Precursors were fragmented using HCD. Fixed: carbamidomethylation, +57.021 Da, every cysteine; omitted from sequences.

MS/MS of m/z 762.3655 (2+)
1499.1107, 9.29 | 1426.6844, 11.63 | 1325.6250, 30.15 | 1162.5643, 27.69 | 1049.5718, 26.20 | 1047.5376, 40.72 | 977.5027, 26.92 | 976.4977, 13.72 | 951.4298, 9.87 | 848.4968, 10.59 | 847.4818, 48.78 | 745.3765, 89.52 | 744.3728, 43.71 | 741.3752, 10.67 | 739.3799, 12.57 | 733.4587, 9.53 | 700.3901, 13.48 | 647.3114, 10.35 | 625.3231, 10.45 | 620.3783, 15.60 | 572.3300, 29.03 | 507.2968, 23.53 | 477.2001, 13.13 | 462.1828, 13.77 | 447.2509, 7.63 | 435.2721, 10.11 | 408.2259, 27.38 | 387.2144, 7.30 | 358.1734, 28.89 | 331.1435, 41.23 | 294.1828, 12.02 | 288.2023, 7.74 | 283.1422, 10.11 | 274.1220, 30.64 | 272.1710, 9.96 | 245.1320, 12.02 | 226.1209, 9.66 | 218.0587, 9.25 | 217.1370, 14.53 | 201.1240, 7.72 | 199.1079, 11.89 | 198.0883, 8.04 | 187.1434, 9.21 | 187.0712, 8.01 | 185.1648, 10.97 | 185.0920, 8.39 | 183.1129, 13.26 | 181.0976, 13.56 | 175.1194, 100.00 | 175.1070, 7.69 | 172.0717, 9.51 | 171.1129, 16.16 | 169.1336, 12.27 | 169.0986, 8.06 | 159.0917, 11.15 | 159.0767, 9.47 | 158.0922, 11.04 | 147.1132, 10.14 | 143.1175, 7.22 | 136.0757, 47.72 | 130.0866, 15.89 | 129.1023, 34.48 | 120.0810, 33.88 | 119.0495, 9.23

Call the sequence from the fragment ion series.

With a charge of 2+, the precursor at m/z 762.3655 amounts to 1522.716 Da as a neutral molecule.

y ladder as read from the C-terminus, with water plus a proton (19.018) as the base:
y1 175.1194: +156.1016 = R
y2 288.2023: +113.0829 = L/I
y3 435.2721: +147.0698 = F
y4 572.3300: +137.0579 = H
y5 700.3901: +128.0601 = Q
y7 976.4977: +276.1076 = a gap (could be E + F, in either order)
y8 1047.5376: +71.0399 = A
y9 1162.5643: +115.0267 = D
y10 1325.6250: +163.0607 = Y
y11 1426.6844: +101.0594 = T
From: last y ion; to: whole peptide (MH+); difference: 97.04 = P

Stepping through the b ions from the N-terminus, beginning from a proton (1.007):
b2 199.1079: +198.1006 = a gap (could be P + T, in either order)
b4 477.2001: +278.0922 = a gap (could be D + Y, or F + M, or M + M(+15.99), in either order)

From these steps alone: PTYDA(276.1076 Da)QHFLR. Leu and Ile weigh the same, so both are written L.

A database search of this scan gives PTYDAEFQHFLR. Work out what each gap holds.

276.1076 Da is EF, whose residues add up to 276.111.
Whole peptide: calculated 1522.720 Da, measured 1522.716.

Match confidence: near certain, 99%
Ion assignments:
imm F: 120.0810
imm Y: 136.0757
y(1)-17: 158.0922
a(2): 171.1129
y(1): 175.1194
b(2)-18: 181.0976
b(2): 199.1079
y(2): 288.2023
y(3): 435.2721
b(4): 477.2001
y(4): 572.3300
y(5): 700.3901
y(7): 976.4977
y(8): 1047.5376
y(9): 1162.5643
y(10): 1325.6250
y(11): 1426.6844